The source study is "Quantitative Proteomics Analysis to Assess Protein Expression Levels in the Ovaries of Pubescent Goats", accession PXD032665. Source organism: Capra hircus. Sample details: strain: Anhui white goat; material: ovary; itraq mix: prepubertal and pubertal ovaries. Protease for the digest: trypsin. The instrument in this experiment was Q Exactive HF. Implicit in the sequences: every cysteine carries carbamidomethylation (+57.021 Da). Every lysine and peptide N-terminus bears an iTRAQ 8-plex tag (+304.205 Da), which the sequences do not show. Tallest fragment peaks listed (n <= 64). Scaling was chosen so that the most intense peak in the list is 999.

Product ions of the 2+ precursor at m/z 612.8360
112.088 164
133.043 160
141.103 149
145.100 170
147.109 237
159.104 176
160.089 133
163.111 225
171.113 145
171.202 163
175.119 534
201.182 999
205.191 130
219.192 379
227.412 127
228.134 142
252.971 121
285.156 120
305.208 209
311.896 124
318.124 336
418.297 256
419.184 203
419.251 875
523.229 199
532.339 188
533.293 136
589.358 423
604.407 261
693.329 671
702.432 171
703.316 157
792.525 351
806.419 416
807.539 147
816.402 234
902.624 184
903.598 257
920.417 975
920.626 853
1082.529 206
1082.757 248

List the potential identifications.
NIGLSTCR
Estimated confidence: very likely

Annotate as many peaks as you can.
112.09 (R-NH3 immonium); 133.04 (C(cam) immonium); 175.12 (y1); 318.12 (y2-NH3); 419.25 (b1); 523.23 (y4); 532.34 (b2); 589.36 (b3); 693.33 (y6); 702.43 (b4); 806.42 (y7)

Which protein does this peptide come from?
NmrA-like family domain-containing protein 1 (NMRAL1, A0A8C2RGH6), residues 404 to 411.

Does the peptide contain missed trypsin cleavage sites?
Count: 0.